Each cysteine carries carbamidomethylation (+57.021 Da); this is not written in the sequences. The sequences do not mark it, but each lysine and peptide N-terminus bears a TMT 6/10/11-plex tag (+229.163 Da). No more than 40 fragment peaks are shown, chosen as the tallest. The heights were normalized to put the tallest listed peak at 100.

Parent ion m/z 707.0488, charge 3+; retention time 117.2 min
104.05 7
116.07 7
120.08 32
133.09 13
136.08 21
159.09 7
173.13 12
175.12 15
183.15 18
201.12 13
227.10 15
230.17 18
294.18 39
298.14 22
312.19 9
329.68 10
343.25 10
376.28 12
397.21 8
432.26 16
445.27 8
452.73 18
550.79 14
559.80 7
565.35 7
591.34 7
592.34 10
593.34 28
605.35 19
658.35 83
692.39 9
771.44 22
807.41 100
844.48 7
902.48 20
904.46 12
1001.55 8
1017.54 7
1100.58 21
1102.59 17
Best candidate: LFDSDPITVMIPEAVSR (prob. 99%)
Calculated mass: 2118.1234 Da; Precursor mass error: +0.6 ppm; Matched intensity: 75%; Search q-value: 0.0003; Organism: Canis lupus; Neutral mass: 2118.125 Da; Residues whose order the peaks leave open: F2-D3, P12-E13, A14-S16
Marked peaks:
ion	m/z
y(1) +R	175.12
y(4) +AVS	432.26
y(6) +PE	658.35
y(6)^2+	329.68
y(7) +I	771.44
y(8) +M	902.48
y(9) +V	1001.55
y(10) +T	1102.59
b(1) +L	343.25
b(3) +FD	605.35
b(4) +S	692.39
b(5) +D	807.41
b(6) +P	904.46
b(7) +I	1017.54
b(8)-18	1100.58
int(TV-28)	173.13
int(TV)	201.12
int(PE)	227.10
int(PIT-18)	294.18
int(PEA)	298.14
int(PIT)	312.19
int(PEAV)	397.21
imm M	104.05
imm F	120.08
cleaved tag	230.17

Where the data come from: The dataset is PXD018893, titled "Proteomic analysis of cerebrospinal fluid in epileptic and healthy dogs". Sample from Canis lupus familiaris. CSF proteins (35 µg) reduced, alkylated, acetone-precipitated, trypsin-digested, TMT sixplex labelled with pooled internal standard; nanoLC on 50 cm PepMap C18, 120 min gradient, Q Exactive Plus positive mode DDA Top8 with HCD. Experimental condition: material: cerebrospinal fluid. Protein cleavage by trypsin. Analysis was carried out on Q Exactive Plus.